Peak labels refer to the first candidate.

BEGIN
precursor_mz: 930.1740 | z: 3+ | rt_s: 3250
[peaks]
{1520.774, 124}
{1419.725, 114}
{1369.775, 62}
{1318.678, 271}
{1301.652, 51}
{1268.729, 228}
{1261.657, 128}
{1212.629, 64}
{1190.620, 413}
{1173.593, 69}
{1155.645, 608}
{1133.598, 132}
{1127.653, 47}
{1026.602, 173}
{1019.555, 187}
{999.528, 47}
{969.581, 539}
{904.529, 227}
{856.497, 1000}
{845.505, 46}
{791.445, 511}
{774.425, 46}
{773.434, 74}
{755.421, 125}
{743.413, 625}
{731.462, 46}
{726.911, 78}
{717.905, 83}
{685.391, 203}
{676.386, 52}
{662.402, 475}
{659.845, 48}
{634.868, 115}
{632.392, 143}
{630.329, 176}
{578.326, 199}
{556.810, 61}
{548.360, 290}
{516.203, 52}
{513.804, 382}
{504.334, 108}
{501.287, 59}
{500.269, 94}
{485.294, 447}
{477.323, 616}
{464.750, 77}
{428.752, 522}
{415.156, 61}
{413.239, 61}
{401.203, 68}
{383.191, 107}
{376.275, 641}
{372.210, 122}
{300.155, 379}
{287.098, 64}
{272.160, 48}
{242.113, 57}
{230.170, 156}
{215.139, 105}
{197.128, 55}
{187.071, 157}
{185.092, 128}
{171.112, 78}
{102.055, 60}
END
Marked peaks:
376.275: y(1) +K(+229.16)
477.323: y(2) +T
548.360: y(3) +A
662.402: y(4) +N
791.445: y(5) +E
904.529: y(6) +I
1019.555: y(7) +D
1133.598: y(8) +N
1190.620: y(9) +G
1261.657: y(10) +A
1318.678: y(11) +G
659.845: y(11)²⁺
1419.725: y(12) +T
1520.774: y(13) +T
501.287: b(3) +(+229.16)-AAE
630.329: b(4) +E
743.413: b(5) +L
856.497: b(6) +I
969.581: b(7) +L
1026.602: b(8) +G
1155.645: b(9) +E
1268.729: b(10) +I
1369.775: b(11) +T
773.434: y(5)-H2O
774.425: y(5)-NH3
1173.593: y(9)-NH3
1301.652: y(11)-NH3
1127.653: a(9)
171.112: int(LG)
187.071: int(GE)
197.128: int(IT-H2O)
215.139: int(IT)
287.098: int(GND)
300.155: int(LGE)
401.203: int(GEIT)
413.239: int(ILGE)
102.055: E immonium
230.170: cleaved tag
Leading candidate: (+229.16)-AAEELILGEITTGAGNDIENATK(+229.16) (0.99)
Calculated mass: 2787.4908 Da; Explained intensity: 72%; Observed mass: 2787.500 Da

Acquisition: This one is from Oceanidesulfovibrio marinus. Sample conditions: run type: fraction series; strain: CS1; material: cells. The protease used was trypsin. The instrument in this experiment was Q Exactive Plus; ions were fragmented by HCD.